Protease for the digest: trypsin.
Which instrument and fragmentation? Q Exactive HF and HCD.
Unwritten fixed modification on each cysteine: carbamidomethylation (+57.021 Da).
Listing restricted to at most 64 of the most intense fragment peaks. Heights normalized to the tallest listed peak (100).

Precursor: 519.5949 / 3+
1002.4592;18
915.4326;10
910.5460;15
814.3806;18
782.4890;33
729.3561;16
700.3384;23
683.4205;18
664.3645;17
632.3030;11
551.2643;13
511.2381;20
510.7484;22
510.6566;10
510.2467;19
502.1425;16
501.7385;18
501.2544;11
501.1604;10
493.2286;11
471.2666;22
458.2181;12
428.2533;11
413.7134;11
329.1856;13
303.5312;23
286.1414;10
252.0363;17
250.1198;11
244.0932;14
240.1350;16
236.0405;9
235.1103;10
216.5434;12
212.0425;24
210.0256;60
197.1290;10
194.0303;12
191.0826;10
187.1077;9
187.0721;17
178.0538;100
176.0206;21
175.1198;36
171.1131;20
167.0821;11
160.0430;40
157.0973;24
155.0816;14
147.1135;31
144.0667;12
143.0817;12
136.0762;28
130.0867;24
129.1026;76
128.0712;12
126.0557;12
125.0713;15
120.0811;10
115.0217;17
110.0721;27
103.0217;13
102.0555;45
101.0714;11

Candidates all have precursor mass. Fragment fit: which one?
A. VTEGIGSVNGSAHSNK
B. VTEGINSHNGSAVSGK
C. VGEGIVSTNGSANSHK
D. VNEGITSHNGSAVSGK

Choice C (VGEGIVSTNGSANSHK). The number of matched b and y ions is 4 for A, 2 for B, 11 for C and 2 for D.

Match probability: 0.99
Fragment assignments:
  129.1026 a2
  102.0555 Imm-E
  147.1135 y1
  110.0721 Imm-H
  157.0973 b2
  130.0867 y1-NH3
  700.3384 y7
  1002.4592 y10
  814.3806 y8
  501.7385 y10(2+)
  729.3561 y15(2+)
  244.0932 internal GEG
  551.2643 y11(2+)
  458.2181 y9(2+)
  493.2286 y10-NH3(2+)
  915.4326 y9
  286.1414 b3